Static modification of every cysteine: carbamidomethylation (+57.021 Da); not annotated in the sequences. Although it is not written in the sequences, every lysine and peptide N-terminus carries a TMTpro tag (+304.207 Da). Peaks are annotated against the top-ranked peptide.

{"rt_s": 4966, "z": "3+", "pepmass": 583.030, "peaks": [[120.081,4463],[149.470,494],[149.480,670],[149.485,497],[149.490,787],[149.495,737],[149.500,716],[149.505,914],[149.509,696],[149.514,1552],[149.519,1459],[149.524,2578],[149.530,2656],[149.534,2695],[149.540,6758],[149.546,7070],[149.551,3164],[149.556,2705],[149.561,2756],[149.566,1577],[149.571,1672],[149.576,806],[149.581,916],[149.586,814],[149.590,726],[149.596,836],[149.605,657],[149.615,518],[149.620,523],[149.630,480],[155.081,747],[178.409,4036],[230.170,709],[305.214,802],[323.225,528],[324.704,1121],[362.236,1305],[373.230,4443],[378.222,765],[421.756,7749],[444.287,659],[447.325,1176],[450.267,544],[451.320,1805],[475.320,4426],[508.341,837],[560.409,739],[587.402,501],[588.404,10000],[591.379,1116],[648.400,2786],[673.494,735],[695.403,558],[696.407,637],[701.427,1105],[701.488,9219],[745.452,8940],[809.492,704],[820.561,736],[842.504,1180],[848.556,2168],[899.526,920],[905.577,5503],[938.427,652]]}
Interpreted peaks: {"b(3)": 588.404, "b(4)": 701.488, "y(5)": 745.452, "y(6)++": 421.756, "b(6)": 905.577, "immonium F": 120.081, "y(5)++": 373.230, "b(2)": 475.320, "y(4)": 648.400, "b(5)": 848.556, "y(1)": 451.320, "b(1)": 362.236, "y(6)": 842.504, "a(2)": 447.325, "y(4)++": 324.704, "y(3)": 591.379, "y(7)": 899.526, "y(2)": 508.341, "cleaved tag": 305.214, "internal GP": 155.081, "a(3)": 560.409, "a(5)": 820.561, "a(4)": 673.494, "y(7)++": 450.267}
Candidates, best first:
1) GILLFGPPGT[-18.0106]GK (90%)
PTMs: dehydration on T10
Formula: C71[13C]14H137N15[15N]4O19
Explained intensity: 55%
Bond coverage: 11 of 11
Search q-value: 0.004
Residues the ladder does not order: none

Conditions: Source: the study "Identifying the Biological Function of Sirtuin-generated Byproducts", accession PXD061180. Species: Homo sapiens. Experimental condition: strain: HCT116; material: cell lysate; extract: soluble fraction after 48-58 °C heat gradient; multiplexed treatments: water control, O-acetyl-ADP-ribose, ADP-ribose, nicotinamide, NAD, AMP (1 mM each). The protein sample was treated with trypsin for digestion. MS instrument: Orbitrap Fusion Lumos | fragmentation: HCD.